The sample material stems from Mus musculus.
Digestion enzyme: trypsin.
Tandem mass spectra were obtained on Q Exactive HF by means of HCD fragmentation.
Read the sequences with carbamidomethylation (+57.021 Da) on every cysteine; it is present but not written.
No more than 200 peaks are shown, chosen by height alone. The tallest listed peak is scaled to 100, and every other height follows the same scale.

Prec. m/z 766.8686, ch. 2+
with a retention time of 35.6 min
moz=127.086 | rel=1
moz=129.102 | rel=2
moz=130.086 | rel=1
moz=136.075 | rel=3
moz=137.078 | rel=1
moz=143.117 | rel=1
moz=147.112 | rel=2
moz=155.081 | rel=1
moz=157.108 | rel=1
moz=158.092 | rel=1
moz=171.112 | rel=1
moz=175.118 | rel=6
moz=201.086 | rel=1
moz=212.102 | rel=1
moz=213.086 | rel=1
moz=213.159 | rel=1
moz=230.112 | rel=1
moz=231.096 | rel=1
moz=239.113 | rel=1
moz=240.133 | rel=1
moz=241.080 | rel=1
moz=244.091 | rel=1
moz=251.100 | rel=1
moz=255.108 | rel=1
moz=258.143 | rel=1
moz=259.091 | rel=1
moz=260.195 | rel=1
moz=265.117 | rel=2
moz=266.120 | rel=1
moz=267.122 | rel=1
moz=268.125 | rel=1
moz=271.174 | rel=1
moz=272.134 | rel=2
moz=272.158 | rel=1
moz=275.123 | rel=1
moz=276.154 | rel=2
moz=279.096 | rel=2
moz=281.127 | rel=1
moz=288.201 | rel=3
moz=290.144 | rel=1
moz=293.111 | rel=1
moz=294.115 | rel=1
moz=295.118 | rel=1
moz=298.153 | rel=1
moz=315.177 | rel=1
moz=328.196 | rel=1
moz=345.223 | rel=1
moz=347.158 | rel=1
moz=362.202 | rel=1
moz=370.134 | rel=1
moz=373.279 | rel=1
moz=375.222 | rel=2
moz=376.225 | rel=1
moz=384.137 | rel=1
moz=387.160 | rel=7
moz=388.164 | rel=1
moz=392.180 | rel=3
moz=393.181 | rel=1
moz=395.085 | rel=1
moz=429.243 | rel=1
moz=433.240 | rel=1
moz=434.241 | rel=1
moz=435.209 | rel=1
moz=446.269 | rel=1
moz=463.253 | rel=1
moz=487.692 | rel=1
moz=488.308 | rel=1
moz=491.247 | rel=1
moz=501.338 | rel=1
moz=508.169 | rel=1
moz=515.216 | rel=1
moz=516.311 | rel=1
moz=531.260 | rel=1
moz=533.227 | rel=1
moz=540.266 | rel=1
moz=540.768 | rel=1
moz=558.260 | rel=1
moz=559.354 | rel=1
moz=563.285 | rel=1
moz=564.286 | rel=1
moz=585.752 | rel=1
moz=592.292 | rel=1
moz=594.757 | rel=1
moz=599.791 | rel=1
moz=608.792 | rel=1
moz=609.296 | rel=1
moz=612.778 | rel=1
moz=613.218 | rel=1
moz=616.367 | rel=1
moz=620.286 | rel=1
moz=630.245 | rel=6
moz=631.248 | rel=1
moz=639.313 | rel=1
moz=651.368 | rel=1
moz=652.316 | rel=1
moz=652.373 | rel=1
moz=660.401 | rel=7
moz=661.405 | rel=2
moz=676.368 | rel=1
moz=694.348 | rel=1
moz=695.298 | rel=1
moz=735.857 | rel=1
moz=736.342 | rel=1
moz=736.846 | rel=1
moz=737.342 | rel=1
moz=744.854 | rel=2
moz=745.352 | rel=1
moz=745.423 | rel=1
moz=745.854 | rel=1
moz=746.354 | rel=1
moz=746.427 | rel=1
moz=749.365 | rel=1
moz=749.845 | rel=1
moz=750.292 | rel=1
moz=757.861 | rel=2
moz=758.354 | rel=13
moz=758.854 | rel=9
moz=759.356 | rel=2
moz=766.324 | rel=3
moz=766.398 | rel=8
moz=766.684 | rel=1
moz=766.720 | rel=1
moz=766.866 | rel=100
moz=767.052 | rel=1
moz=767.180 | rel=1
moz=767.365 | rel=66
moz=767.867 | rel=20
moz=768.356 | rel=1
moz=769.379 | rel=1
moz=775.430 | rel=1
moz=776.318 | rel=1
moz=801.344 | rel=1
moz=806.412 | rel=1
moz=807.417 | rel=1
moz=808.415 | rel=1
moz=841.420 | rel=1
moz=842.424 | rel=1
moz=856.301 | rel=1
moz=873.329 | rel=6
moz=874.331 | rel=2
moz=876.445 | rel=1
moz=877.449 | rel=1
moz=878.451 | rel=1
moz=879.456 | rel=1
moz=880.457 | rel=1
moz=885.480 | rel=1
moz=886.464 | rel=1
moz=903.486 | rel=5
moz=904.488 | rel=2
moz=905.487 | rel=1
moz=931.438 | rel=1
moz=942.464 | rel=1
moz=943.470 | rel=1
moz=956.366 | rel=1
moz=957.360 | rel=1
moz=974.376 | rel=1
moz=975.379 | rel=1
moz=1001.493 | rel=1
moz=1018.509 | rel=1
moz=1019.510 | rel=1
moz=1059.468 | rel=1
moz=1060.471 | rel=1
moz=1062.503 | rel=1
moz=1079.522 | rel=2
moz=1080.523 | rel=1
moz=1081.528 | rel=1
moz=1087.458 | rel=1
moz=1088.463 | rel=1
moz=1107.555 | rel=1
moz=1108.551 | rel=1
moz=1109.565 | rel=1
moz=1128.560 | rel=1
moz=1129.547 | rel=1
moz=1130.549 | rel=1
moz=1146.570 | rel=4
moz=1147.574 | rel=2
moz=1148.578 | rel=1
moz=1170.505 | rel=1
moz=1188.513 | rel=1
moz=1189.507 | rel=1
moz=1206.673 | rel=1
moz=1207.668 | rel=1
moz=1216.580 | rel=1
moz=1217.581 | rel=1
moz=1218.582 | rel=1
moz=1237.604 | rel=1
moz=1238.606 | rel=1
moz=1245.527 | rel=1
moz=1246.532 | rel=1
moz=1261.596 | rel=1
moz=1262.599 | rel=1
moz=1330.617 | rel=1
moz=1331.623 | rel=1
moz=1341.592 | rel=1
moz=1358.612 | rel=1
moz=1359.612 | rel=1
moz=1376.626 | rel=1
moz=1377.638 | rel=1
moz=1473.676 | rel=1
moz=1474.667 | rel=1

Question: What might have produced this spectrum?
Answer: RN[Deamidated]DQDQDTITGLR (0.99)

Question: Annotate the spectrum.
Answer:
ion	m/z
internal GL-CO	143.117
y1-H2O	157.108
y1-NH3	158.092
internal GL	171.112
y1	175.118
internal DQ	244.091
b2-NH3	255.108
y2-NH3	271.174
b2	272.134
internal ITG	272.158
y2	288.201
y3-NH3	328.196
y3	345.223
b3-NH3	370.134
b3	387.160
b3+i	388.164
y4-NH3	429.243
y4	446.269
b8(2+)	487.692
b4	515.216
y5	559.354
b10-H2O(2+)	585.752
b10(2+)	594.757
b5-NH3	613.218
b5	630.245
b5+i	631.248
y6	660.401
y6+i	661.405
precursor-H2O(2+)	757.861
precursor-NH3(2+)	758.354
precursor-NH3(2+)+i	758.854
precursor-NH3(2+)+2i	759.356
precursor(2+)	766.866
precursor(2+)+i	767.365
precursor(2+)+2i	767.867
y7	775.430
b7-NH3	856.301
b7	873.329
b7+i	874.331
y8-H2O	885.480
y8-NH3	886.464
y8	903.486
y8+i	904.488
y8+2i	905.487
b8-H2O	956.366
b8	974.376
b8+i	975.379
y9-NH3	1001.493
y9	1018.509
y9+i	1019.510
a9	1059.468
a9+i	1060.471
b9	1087.458
b9+i	1088.463
y10-H2O	1128.560
y10-NH3	1129.547
y10-NH3+i	1130.549
y10	1146.570
y10+i	1147.574
y10+2i	1148.578
b10-H2O	1170.505
b10	1188.513
b10+i	1189.507
b11	1245.527
b11+i	1246.532
y11	1261.596
y11+i	1262.599
a12	1330.617
a12+i	1331.623
b12-NH3	1341.592
b12	1358.612
b12+i	1359.612
y12	1376.626
y12+i	1377.638